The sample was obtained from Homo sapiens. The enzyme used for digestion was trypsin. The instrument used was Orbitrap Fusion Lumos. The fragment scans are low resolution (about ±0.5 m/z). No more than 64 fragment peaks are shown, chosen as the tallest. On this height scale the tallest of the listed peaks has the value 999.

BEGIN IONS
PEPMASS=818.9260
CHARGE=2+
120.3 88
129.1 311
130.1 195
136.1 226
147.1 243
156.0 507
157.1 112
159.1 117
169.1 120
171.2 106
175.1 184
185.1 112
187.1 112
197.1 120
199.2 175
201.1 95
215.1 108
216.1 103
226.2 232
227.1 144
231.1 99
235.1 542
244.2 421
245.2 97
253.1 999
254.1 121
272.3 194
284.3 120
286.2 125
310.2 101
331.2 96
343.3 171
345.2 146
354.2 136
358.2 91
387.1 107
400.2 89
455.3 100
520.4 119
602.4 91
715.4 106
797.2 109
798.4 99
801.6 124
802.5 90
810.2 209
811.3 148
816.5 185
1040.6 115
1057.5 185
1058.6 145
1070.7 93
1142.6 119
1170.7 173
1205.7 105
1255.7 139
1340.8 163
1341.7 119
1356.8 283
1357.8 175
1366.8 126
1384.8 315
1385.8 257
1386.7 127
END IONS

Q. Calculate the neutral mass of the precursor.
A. The calculation (m/z − 1.00728) × 2 returns 1635.837 Da.

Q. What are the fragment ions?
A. 156.0 y1 +H; 253.1 y2 +P; 354.2 y3 +T; 272.3 b2 +RD; 400.2 b3 +Q; 715.4 b6 +PAF; 816.5 b7 +T; 1057.5 b10 +PSG; 1170.7 b11 +I; 1384.8 b13 +LT; 235.1 y2-H2O; 1040.6 b10-NH3; 1366.8 b13-H2O; 129.1 a1; 244.2 a2; 810.2 prec-H2O(2+); 120.3 immonium F; 1058.6 b10 isotope; 1385.8 b13 isotope

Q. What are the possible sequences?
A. RDQPAFTPSGILTPH (99%)

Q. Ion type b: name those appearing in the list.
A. b2, b3, b6, b7, b10, b11 and b13.

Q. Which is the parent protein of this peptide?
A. 5'-3' exoribonuclease 2 (XRN2, Q9H0D6), residues 427 to 441.

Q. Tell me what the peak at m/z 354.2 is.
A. m/z 354.2 is labelled y3, which refers to the last 3 residues (TPH), charge 1+.

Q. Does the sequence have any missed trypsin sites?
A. Count: 1. Location: after R1.